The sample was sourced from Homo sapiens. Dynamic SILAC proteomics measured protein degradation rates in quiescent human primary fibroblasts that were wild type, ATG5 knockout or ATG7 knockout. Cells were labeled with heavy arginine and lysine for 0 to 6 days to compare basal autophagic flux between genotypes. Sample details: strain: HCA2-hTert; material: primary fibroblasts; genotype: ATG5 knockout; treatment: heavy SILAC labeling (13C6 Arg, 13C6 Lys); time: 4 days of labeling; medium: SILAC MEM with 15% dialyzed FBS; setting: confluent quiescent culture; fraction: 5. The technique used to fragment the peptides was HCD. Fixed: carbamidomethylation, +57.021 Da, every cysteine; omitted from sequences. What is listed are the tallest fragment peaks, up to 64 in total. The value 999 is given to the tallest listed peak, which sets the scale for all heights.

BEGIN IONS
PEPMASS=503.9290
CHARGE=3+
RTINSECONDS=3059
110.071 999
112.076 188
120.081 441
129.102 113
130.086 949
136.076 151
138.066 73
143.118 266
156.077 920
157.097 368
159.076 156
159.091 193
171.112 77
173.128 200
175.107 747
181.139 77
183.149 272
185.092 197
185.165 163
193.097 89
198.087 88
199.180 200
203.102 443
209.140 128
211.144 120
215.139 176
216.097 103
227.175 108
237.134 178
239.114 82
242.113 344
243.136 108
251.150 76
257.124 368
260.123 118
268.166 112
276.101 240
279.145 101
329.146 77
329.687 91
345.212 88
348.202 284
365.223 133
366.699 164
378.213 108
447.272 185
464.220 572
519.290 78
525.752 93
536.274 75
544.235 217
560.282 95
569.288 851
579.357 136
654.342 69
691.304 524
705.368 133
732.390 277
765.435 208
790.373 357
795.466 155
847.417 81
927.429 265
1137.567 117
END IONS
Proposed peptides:
  TTGIPIHVFGTETH: 99%
Molecular formula: C68H104N18O21
Cleavages seen: 9 of 13
Protein match: ATP-citrate synthase (ACLY, P53396)
Organism: Homo sapiens
Precursor neutral mass: 1508.765 Da
Order taken from the database: P5-I6, G10-E12
Labelled peaks: 110.071 immonium H | 120.081 immonium F | 138.066 y1-18 | 143.118 internal-GI-28 | 156.077 y1 | 159.076 internal-TG | 171.112 internal-GI | 175.107 a2 | 183.149 internal-IP-28 | 185.092 b2-18 | 203.102 b2 | 209.140 internal-HV-28 | 211.144 internal-IP | 237.134 internal-HV | 239.114 y2-18 | 242.113 b3-18 | 251.150 internal-IH | 257.124 y2 | 260.123 b3 | 268.166 internal-GIP | 348.202 internal-PIH | 447.272 internal-PIHV | 464.220 y8^2 | 544.235 y5 | 560.282 y10-18^2 | 569.288 y10^2 | 654.342 y12^2 | 691.304 y6 | 790.373 y7 | 927.429 y8 | 1137.567 y10